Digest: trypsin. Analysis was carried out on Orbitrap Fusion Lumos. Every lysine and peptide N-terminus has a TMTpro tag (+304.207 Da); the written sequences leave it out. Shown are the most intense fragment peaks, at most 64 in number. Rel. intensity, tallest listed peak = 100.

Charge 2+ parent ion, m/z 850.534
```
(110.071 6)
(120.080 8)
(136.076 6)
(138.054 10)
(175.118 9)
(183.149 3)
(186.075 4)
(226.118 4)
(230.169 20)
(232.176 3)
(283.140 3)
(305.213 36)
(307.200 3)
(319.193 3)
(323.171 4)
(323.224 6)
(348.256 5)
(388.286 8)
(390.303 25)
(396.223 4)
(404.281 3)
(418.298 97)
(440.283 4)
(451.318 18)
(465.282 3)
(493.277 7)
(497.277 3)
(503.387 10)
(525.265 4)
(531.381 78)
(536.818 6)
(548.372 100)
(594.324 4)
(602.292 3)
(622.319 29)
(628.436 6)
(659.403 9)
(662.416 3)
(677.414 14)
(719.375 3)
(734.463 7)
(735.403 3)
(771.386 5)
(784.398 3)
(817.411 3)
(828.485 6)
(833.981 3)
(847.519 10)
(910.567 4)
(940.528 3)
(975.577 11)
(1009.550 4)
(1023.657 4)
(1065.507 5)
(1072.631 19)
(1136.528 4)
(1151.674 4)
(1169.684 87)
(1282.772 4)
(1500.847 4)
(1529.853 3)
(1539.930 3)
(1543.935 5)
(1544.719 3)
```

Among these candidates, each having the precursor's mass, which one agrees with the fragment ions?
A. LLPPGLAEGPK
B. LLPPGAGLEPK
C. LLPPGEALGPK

B
A count of matched b and y ions gives 10 for A, 14 for B and 10 for C.

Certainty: 99%
Fragment ions: {"451.318": "y1 +K", "548.372": "y2 +P", "677.414": "y3 +E", "847.519": "y5 +GL", "975.577": "y7 +GA", "1072.631": "y8 +P", "536.818": "y8^2", "1169.684": "y9 +P", "1282.772": "y10 +L", "418.298": "b1 +L", "531.381": "b2 +L", "628.436": "b3 +P", "910.567": "b7", "1023.657": "b8 +L", "659.403": "y3-H2O", "1151.674": "y9-H2O", "390.303": "a1", "503.387": "a2", "226.118": "int PGA", "283.140": "int PGAG", "323.171": "int PPGA", "396.223": "int PGAGL", "493.277": "int PPGAGL", "525.265": "int PGAGLE", "305.213": "intact tag"}